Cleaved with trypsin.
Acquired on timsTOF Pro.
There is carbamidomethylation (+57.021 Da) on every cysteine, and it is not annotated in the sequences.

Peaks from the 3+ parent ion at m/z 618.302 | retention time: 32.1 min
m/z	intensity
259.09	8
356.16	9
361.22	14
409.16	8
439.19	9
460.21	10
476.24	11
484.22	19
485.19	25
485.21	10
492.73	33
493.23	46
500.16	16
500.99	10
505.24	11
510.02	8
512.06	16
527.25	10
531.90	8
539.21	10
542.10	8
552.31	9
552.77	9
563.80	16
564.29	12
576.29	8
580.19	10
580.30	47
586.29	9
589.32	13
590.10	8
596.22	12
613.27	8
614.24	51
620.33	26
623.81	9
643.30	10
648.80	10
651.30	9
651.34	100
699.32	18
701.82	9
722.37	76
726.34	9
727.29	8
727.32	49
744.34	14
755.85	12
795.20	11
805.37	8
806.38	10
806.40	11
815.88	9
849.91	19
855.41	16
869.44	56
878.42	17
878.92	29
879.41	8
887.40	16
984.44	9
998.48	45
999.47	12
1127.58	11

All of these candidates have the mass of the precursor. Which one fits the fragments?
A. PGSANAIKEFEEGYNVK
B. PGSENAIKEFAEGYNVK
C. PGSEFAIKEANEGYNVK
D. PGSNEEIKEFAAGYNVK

PGSNEEIKEFAAGYNVK (D).

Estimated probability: 99%
Peak labels:
651.34,y6+
722.37,y7+
869.44,y8+
614.24,b6+
727.32,b7+
580.30,y5+
998.48,y9+
492.73,b9++
878.92,y16++ 13C
620.33,y11++
485.19,b5+
484.22,b9-NH3++
849.91,y15++
699.32,a7+
878.42,y16++
855.41,b8+
563.80,y10++
596.22,b6-H2O+
476.24,KEFA internal
806.40,y14++
984.44,b9+
259.09,EE internal